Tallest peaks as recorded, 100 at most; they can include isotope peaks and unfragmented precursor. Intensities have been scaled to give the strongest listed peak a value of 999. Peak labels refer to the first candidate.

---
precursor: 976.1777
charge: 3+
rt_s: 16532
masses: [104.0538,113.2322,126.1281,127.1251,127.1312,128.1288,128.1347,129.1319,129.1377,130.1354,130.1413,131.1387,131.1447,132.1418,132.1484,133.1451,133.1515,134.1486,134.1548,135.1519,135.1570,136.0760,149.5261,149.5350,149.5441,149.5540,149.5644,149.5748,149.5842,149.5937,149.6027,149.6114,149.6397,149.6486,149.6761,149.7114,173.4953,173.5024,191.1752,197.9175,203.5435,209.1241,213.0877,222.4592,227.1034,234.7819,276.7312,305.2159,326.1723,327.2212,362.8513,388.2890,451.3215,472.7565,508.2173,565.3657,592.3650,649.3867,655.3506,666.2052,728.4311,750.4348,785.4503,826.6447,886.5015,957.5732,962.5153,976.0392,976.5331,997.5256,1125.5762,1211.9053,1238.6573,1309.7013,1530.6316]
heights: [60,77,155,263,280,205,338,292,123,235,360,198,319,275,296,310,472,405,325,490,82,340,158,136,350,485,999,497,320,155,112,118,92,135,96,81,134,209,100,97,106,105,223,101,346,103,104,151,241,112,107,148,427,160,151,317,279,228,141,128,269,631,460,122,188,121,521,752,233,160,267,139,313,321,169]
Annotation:
451.32  y1
565.37  y2
728.43  y3
785.45  y4
886.50  y5
592.37  b3
649.39  b4
750.43  b5
962.52  b7
1125.58  b8
1238.66  b9
1309.70  b10
997.53  y6-NH3
326.17  internal PEV
104.05  Imm-M
136.08  Imm-Y
305.22  whole tag
126.13  tag reporter
127.13  tag reporter
127.13  tag reporter
128.13  tag reporter
128.13  tag reporter
129.13  tag reporter
129.14  tag reporter
130.14  tag reporter
130.14  tag reporter
131.14  tag reporter
131.14  tag reporter
132.14  tag reporter
132.15  tag reporter
133.15  tag reporter
133.15  tag reporter
134.15  tag reporter
134.15  tag reporter
135.15  tag reporter
135.16  tag reporter
Call: (tmtpro)-STVGTPDYIAPEVFMQTGYNK(tmtpro), firm
PTMs: a TMTpro tag on the N-terminus and a TMTpro tag on K21
Theoretical neutral mass: 2925.5079 Da
Error: +1.1 ppm
Share of listed intensity explained: 57%
Cleavages seen: 12 of 20
Specificity: one end was not made by the enzyme

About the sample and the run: Sampled organism(s): Mus musculus. Proteolytic enzyme: trypsin. Run on Orbitrap Fusion, fragmented with HCD.